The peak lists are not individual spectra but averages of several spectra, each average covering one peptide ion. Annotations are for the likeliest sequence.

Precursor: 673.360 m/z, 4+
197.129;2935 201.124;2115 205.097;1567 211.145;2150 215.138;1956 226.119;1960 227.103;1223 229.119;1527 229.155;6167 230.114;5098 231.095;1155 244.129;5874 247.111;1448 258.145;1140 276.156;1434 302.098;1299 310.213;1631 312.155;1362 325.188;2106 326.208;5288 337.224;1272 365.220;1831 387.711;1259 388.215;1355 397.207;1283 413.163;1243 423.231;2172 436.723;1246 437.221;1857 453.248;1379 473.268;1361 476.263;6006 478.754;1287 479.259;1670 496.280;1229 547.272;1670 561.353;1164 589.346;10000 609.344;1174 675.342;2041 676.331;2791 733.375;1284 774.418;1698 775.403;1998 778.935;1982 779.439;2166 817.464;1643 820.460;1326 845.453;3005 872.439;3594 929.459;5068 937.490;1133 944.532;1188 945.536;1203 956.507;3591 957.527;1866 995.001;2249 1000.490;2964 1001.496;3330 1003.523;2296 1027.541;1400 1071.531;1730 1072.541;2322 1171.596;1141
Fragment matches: y14(2+) (778.94), y17(2+) +ADM (937.49), y18(2+) +D (995.00), b5 (476.26), b6 +L (589.35), b8 +ID (817.46), b10 +AD (1003.52), a6 (561.35), y14(2+) 13C (779.44)
Peptide candidates:
1. HGPLALIDADMPVIVVAPNNELLEK and a sodium ion in place of a proton (+21.982 Da), position not fixed by the fragments [very likely, 90%]

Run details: The sample was prepared from Escherichia coli. Precursors were fragmented using HCD.